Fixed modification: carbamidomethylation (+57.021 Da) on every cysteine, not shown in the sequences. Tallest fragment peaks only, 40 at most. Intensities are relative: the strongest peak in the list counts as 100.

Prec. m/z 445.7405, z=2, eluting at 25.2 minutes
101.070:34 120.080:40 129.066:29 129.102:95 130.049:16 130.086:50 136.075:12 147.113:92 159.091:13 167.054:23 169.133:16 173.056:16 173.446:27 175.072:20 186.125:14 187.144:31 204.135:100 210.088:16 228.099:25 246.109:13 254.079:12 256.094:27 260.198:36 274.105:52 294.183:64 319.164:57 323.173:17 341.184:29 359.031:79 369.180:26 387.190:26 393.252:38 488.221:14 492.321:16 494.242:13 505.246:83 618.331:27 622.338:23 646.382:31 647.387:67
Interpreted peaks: 129.102 [y1-H2O], 147.113 [y1], 294.183 [y2], 130.086 [y1-NH3], 120.080 [imm(F)], 393.252 [y3], 101.070 [imm(Q)], 129.066 [a1], 492.321 [y4], 254.079 [b2-NH3]
Best candidate: (ac)-NNQVVFK - 0.85
Elemental formula: C40H63N11O12
Precursor mass error: +0.8 ppm
Explained intensity: 33%
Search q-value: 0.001

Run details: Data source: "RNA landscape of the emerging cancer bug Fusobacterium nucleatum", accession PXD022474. The material is from Fusobacterium nucleatum subsp. nucleatum ATCC 23726. The sample: strain: ATCC 23726. The proteins were cleaved with trypsin. Mass spectrometer Orbitrap Fusion, fragmentation HCD.